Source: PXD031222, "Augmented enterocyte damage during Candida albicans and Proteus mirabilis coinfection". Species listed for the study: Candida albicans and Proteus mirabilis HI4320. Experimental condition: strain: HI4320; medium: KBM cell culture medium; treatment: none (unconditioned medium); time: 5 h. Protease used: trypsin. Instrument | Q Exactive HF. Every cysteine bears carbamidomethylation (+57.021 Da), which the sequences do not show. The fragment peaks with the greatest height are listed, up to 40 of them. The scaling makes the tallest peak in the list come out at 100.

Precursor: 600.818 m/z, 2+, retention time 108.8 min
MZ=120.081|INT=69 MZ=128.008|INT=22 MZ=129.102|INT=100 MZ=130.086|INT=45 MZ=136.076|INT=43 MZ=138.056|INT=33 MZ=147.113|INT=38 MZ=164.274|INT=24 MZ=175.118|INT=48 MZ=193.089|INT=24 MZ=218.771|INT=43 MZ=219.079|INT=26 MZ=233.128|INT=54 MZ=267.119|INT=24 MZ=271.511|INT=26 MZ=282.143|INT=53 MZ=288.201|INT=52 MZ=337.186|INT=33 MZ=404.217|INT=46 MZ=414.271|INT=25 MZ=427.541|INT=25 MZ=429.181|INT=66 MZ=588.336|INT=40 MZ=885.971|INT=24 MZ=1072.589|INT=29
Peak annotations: 147.113 y1; 404.217 y4; 588.336 y6; 282.143 b3; 429.181 b4; 129.102 y1-18; 130.086 y1-17
Possible peptides:
  [Gln->pyro-Glu]-QVAM[Oxidation]LAIAGAEK, 0.90
Modified residues: cyclisation to pyroglutamate on the N-terminus and oxidation on M4; Elemental formula: C52H89N13O17S; Theoretical neutral mass: 1199.6220 Da; From protein: ATP synthase subunit b (atpF, B4F0E3); Location: 123-134; Taxon: Proteus mirabilis; Observed mass: 1199.621 Da; Residues whose order the peaks leave open: Q1-A3, L5-A6, I7-A8, G9-E11